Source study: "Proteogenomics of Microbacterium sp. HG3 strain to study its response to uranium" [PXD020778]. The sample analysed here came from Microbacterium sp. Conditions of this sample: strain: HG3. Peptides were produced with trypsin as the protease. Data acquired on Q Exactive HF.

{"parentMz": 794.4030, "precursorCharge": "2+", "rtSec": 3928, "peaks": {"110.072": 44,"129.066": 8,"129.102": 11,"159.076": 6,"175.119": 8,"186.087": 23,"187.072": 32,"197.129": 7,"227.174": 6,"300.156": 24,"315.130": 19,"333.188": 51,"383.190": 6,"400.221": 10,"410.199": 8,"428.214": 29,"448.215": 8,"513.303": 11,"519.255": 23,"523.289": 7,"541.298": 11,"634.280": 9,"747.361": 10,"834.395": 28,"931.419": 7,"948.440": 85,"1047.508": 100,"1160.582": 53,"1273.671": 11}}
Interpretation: GAGELLVNSIDADGTR
Match confidence: 0.99
Other contenders: -
Theoretical neutral mass: 1586.7900 Da
Intensity explained: 89%
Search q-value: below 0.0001
Stretches of unproven order: G1-A2, G14-T15
Ion assignments:
ion	m/z
b2	129.07
internal GT	159.08
y1	175.12
b3	186.09
internal GE	187.07
internal LL	227.17
internal GEL	300.16
b4	315.13
y3	333.19
a5	400.22
b5	428.21
y4	448.22
a6	513.30
y5	519.26
b6-H2O	523.29
b6	541.30
y6	634.28
y7	747.36
y8	834.40
y9-NH3	931.42
y9	948.44
y10	1047.51
y11	1160.58
y12	1273.67